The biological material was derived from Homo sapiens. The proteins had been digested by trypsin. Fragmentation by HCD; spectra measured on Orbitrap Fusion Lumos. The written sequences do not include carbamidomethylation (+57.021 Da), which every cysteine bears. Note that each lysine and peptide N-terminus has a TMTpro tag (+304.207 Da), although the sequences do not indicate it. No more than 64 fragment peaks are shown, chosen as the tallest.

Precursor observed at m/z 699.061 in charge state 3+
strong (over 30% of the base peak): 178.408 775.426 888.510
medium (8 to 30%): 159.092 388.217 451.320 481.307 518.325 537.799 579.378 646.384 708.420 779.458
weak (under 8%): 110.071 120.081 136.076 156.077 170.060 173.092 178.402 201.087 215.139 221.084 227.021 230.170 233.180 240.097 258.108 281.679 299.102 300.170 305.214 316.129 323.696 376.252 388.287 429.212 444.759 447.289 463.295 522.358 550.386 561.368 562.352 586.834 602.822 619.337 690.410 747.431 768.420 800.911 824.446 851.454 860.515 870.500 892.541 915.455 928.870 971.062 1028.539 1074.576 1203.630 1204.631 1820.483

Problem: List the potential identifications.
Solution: AAAQELWELAEQK (almost certain)

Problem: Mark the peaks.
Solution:
451.32: y1
579.38: y2
708.42: y3
779.46: y4
892.54: y5
376.25: b1
447.29: b2
518.33: b3
646.38: b4
775.43: b5
888.51: b6
1203.63: b8
561.37: y2-H2O
562.35: y2-NH3
281.68: y2-NH3 2+
690.41: y3-H2O
851.45: y12-H2O 2+
870.50: b6-H2O
747.43: a5
860.52: a6
173.09: int AE-CO
201.09: int AE
240.10: int QE-H2O
258.11: int QE
300.17: int LW
316.13: int WE
429.21: int ELW
159.09: imm. W
305.21: whole tag
1204.63: b8 isotope